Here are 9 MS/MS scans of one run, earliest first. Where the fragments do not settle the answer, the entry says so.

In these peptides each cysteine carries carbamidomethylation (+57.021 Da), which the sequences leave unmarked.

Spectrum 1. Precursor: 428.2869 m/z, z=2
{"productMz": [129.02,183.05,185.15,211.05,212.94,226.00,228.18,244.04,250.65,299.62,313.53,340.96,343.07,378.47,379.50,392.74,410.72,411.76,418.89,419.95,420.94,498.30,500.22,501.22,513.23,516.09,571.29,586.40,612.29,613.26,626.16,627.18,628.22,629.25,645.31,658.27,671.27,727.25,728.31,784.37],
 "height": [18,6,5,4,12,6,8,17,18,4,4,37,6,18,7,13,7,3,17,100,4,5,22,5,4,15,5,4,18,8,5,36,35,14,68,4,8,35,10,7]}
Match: KVTLAVPK
Probability correct: 0.95
Modifications: none
Elemental formula: C40H74N10O10
Bonds covered: 4 of 7
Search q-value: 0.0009
Protein: Trigger factor (tig, A0A7X2HME6)
Marked peaks: y2+ (244.04) | y3+ (343.07) | y7+ (727.25) | b2+ (228.18) | b5+ (513.23) | b6+ (612.29) | y1-H2O+ (129.02) | y2-H2O+ (226.00) | b2-NH3+ (211.05) | b6+ isotope (613.26) | y7+ isotope (728.31)

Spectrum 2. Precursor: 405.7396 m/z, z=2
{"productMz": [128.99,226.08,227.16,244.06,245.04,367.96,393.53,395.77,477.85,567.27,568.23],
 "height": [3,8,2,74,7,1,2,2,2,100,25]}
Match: ADGLIPPK
Probability correct: 0.75
Marked peaks: y1-H2O+ (128.99) | y2+ or b3+ (244.06) | y5+ or b6+ (567.27)

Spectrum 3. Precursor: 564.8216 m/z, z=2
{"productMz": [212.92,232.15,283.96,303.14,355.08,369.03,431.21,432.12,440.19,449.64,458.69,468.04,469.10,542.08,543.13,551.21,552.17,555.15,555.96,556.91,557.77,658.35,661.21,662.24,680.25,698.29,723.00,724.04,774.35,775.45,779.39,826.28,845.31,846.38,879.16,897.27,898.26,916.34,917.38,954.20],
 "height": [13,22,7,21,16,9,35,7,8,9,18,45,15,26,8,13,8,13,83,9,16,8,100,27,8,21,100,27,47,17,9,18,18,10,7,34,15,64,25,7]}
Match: LVAALTEQAGR
Probability correct: 0.99
Modifications: none
Elemental formula: C48H85N15O16
Bonds covered: 8 of 10
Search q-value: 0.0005
Marked peaks: y2+ (232.15) | y3+ (303.14) | y4+ (431.21) | y6+ (661.21) | y7+ (774.35) | y8+ (845.31) | y9+ (916.34) | y9++ (458.69) | b2+ (212.92) | b3+ (283.96) | b4+ (355.08) | b5+ (468.04) | b7+ (698.29) | b8+ (826.28) | b9+ (897.27) | b10+ (954.20) | y5-H2O+ (542.08) | b6-H2O+ (551.21) | b7-H2O+ (680.25) | b9-H2O+ (879.16) | precursor-H2O++ (555.96) | y4+ isotope (432.12) | b5+ isotope (469.10) | y6+ isotope (662.24) | y7+ isotope (775.45) | y8+ isotope (846.38) | b9+ isotope (898.26) | y9+ isotope (917.38)

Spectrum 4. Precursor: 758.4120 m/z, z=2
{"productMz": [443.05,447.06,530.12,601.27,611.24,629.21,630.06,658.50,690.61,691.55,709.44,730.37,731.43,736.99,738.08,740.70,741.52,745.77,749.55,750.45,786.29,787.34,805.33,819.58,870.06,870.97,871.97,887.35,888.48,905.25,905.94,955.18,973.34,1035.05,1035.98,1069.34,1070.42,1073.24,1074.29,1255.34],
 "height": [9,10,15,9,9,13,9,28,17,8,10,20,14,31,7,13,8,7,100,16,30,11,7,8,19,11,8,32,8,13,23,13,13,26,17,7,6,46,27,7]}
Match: VTGGKWTPLESVGGK
Probability correct: 0.99
Modifications: none
Elemental formula: C68H110N18O21
Bonds covered: 6 of 14
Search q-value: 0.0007
Marked peaks: y5+ (447.06) | y8+ (786.29) | y9+ (887.35) | y10+ (1073.24) | y13++ (658.50) | b5+ (443.05) | b6+ (629.21) | b7+ (730.37) | b10+ (1069.34) | b12+ (1255.34) | b6-H2O+ (611.24) | a6+ or y11++ (601.27) | precursor-H2O++ (749.55) | y8+ isotope (787.34) | y9+ isotope (888.48) | y10+ isotope (1074.29)

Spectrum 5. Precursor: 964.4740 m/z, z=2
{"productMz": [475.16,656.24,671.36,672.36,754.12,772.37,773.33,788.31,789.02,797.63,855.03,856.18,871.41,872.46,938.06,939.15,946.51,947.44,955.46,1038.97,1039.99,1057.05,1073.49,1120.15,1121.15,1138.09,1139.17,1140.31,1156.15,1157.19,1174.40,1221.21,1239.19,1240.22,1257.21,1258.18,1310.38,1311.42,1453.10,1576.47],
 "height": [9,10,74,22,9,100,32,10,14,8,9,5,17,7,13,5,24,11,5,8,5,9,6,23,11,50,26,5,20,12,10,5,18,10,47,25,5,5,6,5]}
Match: GYYAAEVTTTVTPVDANR
Probability correct: 0.90
Modifications: none
Elemental formula: C84H130N22O30
Bonds covered: 6 of 17
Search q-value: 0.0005
Protein: Outer membrane protein assembly factor BamA (bamA, A0A2N4TMG2)
Marked peaks: y4+ (475.16) | y6+ (671.36) | y7+ (772.37) | y8+ (871.41) | y10+ (1073.49) | y11+ (1174.40) | b7+ (754.12) | b8+ (855.03) | b10+ (1057.05) | b11+ (1156.15) | b12+ (1257.21) | b9-H2O+ (938.06) | y6+ isotope (672.36) | y7+ isotope (773.33) | b8+ isotope (856.18) | y8+ isotope (872.46) | b9-H2O+ isotope (939.15) | b11+ isotope (1157.19) | b12+ isotope (1258.18)

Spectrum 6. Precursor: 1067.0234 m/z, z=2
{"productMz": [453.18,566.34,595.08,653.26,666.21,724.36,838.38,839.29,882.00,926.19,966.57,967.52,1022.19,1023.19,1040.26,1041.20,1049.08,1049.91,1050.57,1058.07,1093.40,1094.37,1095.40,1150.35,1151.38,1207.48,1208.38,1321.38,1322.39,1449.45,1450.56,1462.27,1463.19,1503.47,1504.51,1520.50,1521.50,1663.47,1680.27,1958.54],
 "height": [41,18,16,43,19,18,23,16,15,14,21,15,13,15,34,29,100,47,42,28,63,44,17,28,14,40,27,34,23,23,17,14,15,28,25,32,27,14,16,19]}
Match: EAGIEIAQNGGPGTNASLFMR
Probability correct: 0.99
Modifications: none
Elemental formula: C90H145N27O31S
Bonds covered: 13 of 20
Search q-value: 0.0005
Marked peaks: y3+ (453.18) | y4+ (566.34) | y5+ (653.26) | y6+ (724.36) | y7+ (838.38) | y10+ (1093.40) | y11+ (1150.35) | y12+ (1207.48) | y13+ (1321.38) | y14+ (1449.45) | y15+ (1520.50) | y17++ (882.00) | b9+ (926.19) | b11+ (1040.26) | b20+ (1958.54) | y15-NH3+ (1503.47) | b6-H2O+ (595.08) | b7-H2O+ (666.21) | b11-H2O+ (1022.19) | b11-NH3+ (1023.19) | precursor-H2O++ (1058.07) | y7+ isotope (839.29) | y10+ isotope (1094.37) | y11+ isotope (1151.38) | y12+ isotope (1208.38) | y13+ isotope (1322.39) | y14+ isotope (1450.56) | y15-NH3+ isotope (1504.51) | y15+ isotope (1521.50)

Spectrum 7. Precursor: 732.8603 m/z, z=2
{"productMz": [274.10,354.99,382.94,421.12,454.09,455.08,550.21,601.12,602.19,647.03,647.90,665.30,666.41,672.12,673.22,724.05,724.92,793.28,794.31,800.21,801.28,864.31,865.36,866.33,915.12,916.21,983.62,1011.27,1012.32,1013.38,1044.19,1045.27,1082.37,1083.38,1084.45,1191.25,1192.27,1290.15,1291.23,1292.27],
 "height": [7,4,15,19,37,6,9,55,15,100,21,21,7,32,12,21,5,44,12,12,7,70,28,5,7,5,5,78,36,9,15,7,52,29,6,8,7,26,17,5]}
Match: GDPIAFAQDEFVR
Probability correct: 0.99
Modifications: none
Elemental formula: C66H97N17O21
Bonds covered: 9 of 12
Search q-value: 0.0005
Marked peaks: y2+ (274.10) | y3+ (421.12) | y4+ (550.21) | y5+ (665.30) | y6+ (793.28) | y7+ (864.31) | y8+ (1011.27) | y9+ (1082.37) | y11++ (647.03) | b4+ (382.94) | b5+ (454.09) | b6+ (601.12) | b7+ (672.12) | b8+ (800.21) | b9+ (915.12) | b10+ (1044.19) | b11+ (1191.25) | a4+ (354.99) | b5+ isotope (455.08) | b6+ isotope (602.19) | y5+ isotope (666.41) | b7+ isotope (673.22) | y6+ isotope (794.31) | b8+ isotope (801.28) | y7+ isotope (865.36) | y8+ isotope (1012.32) | b10+ isotope (1045.27) | y9+ isotope (1083.38) | b11+ isotope (1192.27)

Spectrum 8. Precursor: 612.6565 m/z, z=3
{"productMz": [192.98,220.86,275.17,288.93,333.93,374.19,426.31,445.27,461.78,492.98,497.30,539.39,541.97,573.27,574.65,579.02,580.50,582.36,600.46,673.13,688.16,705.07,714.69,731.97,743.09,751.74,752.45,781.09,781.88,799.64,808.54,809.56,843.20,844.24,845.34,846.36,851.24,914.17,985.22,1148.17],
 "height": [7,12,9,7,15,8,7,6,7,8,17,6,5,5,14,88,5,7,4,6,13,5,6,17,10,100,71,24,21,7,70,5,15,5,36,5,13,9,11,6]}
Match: GYLPIEGIAAYDQAVQK
Probability correct: 0.99
Modifications: none
Elemental formula: C84H130N20O26
Bonds covered: 11 of 16
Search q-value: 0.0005
Marked peaks: y2+ (275.17) | y3+ (374.19) | y4+ (445.27) | y6+ (688.16) | y7+ (851.24) | y8++ (461.78) | y9++ (497.30) | y11++ (582.36) | y14++ (751.74) | y15++ (808.54) | b2+ (220.86) | b3+ (333.93) | b6+ (673.13) | b8+ (843.20) | b9+ (914.17) | b10+ (985.22) | b10++ (492.98) | b11++ (574.65) | b14++ (731.97) | b15++ (781.09) | b16++ (845.34) | a2+ (192.98) | y14-H2O++ or y14-NH3++ (743.09) | b8+ isotope (844.24)

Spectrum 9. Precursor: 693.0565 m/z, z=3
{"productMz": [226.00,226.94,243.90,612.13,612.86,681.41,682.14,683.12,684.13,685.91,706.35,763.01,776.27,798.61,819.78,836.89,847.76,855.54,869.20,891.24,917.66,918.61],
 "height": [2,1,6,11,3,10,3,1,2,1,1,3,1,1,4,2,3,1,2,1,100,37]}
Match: DQPVILQLLEIPDEKAQK
Probability correct: 0.90
Modifications: none
Elemental formula: C93H157N23O30
Bonds covered: 4 of 17
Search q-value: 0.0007
Protein: Malate dehydrogenase (mdh, B2U705)
Marked peaks: y13++ (763.01) | y14++ (819.78) | y15++ (869.20) | y16++ (917.66) | y16+++ (612.13) | b2+ (243.90)

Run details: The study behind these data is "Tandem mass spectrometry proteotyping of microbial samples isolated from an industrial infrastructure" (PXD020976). Microbial isolates from water of two industrial radionuclide storage pools were cultured and identified by tandem mass spectrometry proteotyping (phylopeptidomics). Each isolate proteome was analysed to determine its taxonomy, with no experimental comparison between conditions. Proteolytic enzyme: trypsin. The mass spectrometer was LTQ Orbitrap. Fragment m/z values are accurate only to about 0.5.